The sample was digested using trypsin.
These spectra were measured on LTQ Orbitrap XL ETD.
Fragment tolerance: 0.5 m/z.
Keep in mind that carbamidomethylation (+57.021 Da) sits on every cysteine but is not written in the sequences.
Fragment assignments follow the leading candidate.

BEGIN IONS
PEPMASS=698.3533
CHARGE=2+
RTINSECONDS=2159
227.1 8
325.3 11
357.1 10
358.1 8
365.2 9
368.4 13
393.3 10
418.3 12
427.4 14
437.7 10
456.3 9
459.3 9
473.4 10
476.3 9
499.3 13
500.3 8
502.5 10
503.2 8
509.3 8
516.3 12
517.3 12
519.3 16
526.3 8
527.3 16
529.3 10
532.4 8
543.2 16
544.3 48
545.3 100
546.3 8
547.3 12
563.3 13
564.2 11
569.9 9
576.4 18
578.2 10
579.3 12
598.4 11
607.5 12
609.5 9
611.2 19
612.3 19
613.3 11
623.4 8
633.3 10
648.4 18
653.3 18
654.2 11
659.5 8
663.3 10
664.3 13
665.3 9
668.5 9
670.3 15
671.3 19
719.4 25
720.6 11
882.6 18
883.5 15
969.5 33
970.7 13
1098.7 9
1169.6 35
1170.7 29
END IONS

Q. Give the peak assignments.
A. 418.3 [y4] | 519.3 [y5] | 648.4 [y6] | 719.4 [y7] | 882.6 [y8] | 969.5 [y9] | 1098.7 [y10] | 1169.6 [y11] | 227.1 [b2] | 427.4 [b4] | 659.5 [b6-H2O] | 720.6 [y7 iso1] | 970.7 [y9 iso1] | 1170.7 [y11 iso1]

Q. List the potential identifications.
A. LIAESYAETEAAK, probability 99%

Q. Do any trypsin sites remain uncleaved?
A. No missed cleavages.

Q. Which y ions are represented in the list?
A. y4, y5, y6, y7, y8, y9, y10 and y11.